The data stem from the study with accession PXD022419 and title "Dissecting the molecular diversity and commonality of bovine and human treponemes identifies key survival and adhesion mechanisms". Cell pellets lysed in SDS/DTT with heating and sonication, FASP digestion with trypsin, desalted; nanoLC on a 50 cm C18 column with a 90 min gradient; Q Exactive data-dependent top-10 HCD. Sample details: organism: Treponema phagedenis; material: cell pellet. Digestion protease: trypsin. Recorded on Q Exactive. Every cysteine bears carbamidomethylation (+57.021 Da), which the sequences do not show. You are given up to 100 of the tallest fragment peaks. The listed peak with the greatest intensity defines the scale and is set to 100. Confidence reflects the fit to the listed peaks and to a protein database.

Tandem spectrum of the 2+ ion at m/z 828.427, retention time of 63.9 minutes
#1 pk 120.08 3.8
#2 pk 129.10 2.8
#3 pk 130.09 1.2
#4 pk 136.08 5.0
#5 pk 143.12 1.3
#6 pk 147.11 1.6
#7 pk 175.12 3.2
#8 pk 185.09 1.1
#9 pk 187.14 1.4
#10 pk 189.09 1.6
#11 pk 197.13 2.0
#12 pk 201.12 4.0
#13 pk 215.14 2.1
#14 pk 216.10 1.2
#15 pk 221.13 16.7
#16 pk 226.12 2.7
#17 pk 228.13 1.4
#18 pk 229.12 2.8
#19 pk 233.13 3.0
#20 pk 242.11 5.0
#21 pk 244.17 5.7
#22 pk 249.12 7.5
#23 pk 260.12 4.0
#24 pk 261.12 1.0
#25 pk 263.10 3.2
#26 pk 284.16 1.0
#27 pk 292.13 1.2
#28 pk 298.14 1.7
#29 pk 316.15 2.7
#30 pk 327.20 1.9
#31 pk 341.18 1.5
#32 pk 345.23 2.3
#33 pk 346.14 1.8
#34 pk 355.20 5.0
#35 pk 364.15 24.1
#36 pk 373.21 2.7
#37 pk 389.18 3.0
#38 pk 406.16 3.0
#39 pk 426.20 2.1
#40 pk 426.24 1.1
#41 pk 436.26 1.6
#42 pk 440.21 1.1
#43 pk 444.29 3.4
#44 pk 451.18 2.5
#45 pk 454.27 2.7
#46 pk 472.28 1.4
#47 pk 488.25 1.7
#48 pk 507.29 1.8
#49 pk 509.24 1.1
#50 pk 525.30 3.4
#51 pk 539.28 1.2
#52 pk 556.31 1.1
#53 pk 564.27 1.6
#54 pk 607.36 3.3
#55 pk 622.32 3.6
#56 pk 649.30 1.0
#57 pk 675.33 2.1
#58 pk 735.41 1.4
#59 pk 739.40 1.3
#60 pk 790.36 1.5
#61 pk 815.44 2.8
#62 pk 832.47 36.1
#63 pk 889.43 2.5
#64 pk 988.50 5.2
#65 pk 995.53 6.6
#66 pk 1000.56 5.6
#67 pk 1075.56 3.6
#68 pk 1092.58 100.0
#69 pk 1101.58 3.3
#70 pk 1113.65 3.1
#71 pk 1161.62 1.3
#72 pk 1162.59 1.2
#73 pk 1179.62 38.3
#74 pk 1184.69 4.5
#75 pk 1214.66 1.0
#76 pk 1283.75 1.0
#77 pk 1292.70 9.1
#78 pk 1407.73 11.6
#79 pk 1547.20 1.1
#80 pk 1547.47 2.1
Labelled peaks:
mz,ion
175.12,y1 +R
345.23,y3 +GL
607.36,y5 +YV
735.41,y6 +Q
832.47,y7 +P
995.53,y8 +Y
1092.58,y9 +P
1179.62,y10 +S
1292.70,y11 +L
1407.73,y12 +D
249.12,b2 +TF
364.15,b3 +D
564.27,b5 +LS
815.44,y7-NH3
1075.56,y9-NH3
1162.59,y10-NH3
346.14,b3-H2O
221.13,a2
185.09,int(SP)
201.12,int(LS)
226.12,int(PQ)
229.12,int(DL)
233.13,int(PY-CO)
261.12,int(PY)
263.10,int(FD)
292.13,int(QY)
298.14,int(DLS-H2O)
316.15,int(DLS)
389.18,int(YPQ)
488.25,int(PQYV)
649.30,int(PYPQY)
120.08,Imm-F
136.08,Imm-Y
Leading candidate: TFDLSPYPQYVGLR
Posterior probability: 99%
PTMs: none
Calculated monoisotopic mass: 1654.8355 Da
Matched intensity: 74%
Bond coverage: 10 of 13
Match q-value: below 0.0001
Order taken from the database: T1-F2, Y10-V11, G12-L13
Probably co-isolated: SATIVAIGEGTLVSIPK (2+), giving y1 147.11, y2 244.17, b3 260.12, b4 373.21, b5 472.28, y10 1000.56, y11 1113.65, y12 1184.69, y13 1283.75